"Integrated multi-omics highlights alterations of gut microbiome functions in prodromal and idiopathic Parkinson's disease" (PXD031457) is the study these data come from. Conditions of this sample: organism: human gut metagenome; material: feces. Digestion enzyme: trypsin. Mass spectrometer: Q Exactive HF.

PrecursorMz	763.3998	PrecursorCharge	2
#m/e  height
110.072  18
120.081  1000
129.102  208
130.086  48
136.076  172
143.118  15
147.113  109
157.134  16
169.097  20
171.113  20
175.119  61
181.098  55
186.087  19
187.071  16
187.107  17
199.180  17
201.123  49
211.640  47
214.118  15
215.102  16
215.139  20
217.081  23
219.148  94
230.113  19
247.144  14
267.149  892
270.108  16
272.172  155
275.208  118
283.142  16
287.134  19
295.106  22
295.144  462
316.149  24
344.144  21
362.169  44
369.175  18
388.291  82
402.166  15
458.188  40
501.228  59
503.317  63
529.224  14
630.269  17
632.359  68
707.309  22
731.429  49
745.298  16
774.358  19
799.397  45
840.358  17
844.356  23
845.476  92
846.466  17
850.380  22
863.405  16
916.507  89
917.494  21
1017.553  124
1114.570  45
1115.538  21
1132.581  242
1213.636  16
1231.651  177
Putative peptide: FFVDTANVEDIKK
Assignment confidence: 0.99
Mods: none
Elemental formula: C70H108N16O22
Monoisotopic mass: 1524.7824 Da
Precursor mass error: +1.7 ppm
Bond coverage: 11 of 12
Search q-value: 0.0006
Annotation: {"F immonium": 120.08, "y1-H2O": 129.10, "y1-NH3": 130.09, "y1": 147.11, "AN internal": 186.09, "VD-CO internal": 187.11, "NV internal": 214.12, "VD internal": 215.10, "DT internal": 217.08, "FV-CO internal": 219.15, "FV internal": 247.14, "a2": 267.15, "y2": 275.21, "TAN internal": 287.13, "b2": 295.14, "VDT internal": 316.15, "VED internal": 344.14, "FVD internal": 362.17, "y3": 388.29, "DTAN internal": 402.17, "NVED internal": 458.19, "y4": 503.32, "y5": 632.36, "y6": 731.43, "y7": 845.48, "y7 isotope": 846.47, "y8": 916.51, "y9": 1017.55, "y10-H2O": 1114.57, "y10": 1132.58, "y11-H2O": 1213.64, "y11": 1231.65}